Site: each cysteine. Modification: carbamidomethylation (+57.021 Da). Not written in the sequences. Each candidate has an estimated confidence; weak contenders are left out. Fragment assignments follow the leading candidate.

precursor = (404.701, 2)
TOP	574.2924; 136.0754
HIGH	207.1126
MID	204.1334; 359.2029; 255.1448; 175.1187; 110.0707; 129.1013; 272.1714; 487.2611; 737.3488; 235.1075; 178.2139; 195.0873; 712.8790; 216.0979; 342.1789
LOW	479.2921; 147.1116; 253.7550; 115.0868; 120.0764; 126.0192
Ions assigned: y1 +R (175.1187); y2 +P (272.1714); y3 +S (359.2029); y4 +Q (487.2611); y5 +S (574.2924); y6 +Y (737.3488); b2 +AY (235.1075); y2-NH3 (255.1448); y3-NH3 (342.1789); a2 (207.1126); internal SQ (216.0979); immonium Y (136.0754)
Likeliest peptide: AYSQSPR, almost certain
Modified residues: none
Chemical formula: C34H53N11O12
Theoretical neutral mass: 807.3875 Da
Share of listed intensity explained: 79%
Backbone bonds with an ion: 6 of 6
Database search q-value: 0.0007
Residues whose order the peaks leave open: none

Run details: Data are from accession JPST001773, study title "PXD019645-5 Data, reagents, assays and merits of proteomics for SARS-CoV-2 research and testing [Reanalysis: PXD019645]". The protein sample was treated with trypsin for digestion. The measurements were made on Orbitrap Fusion Lumos.